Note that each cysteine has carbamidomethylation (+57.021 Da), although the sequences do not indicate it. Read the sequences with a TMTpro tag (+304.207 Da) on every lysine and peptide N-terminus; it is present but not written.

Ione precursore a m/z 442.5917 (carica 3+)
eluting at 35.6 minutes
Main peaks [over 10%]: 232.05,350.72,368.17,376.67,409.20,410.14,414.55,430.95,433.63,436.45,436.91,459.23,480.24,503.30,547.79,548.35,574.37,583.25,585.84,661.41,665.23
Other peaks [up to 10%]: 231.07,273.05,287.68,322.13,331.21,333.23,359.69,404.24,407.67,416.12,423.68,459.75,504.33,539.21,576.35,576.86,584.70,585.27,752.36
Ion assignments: 333.23 y6++, 350.72 b5-H2O++, 359.69 b5++, 376.67 y7++, 404.24 b1, 409.20 y3, 410.14 y3 13C, 423.68 b6++, 436.91 precursor-H2O+++, 459.23 b7++, 480.24 y4, 503.30 b2, 504.33 b2 13C, 574.37 b3, 576.35 b9++, 661.41 b4, 665.23 y6, 752.36 y7
Possible sequences: {"VVASGQAPHR": "very high"}
PTMs: only the fixed ones | Molecular formula: C51[13C]7H97N17[15N]2O16 | Theoretical neutral mass: 1324.7536 Da | Precursor error: -0.3 ppm | Explained intensity: 42% | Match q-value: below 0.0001 | Protein's organism: Streptomyces formicae | Residues the ladder does not order: P8-H9

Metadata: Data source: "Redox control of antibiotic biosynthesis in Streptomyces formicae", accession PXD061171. The biological material was derived from Streptomyces formicae. The sample: material: whole-cell biomass; medium: SFM agar; time: 5 days growth. Proteolysis was carried out with trypsin. Tandem mass spectra were obtained on Orbitrap Eclipse by means of CID fragmentation. Fragments were measured at unit resolution, so match them within 0.5 m/z.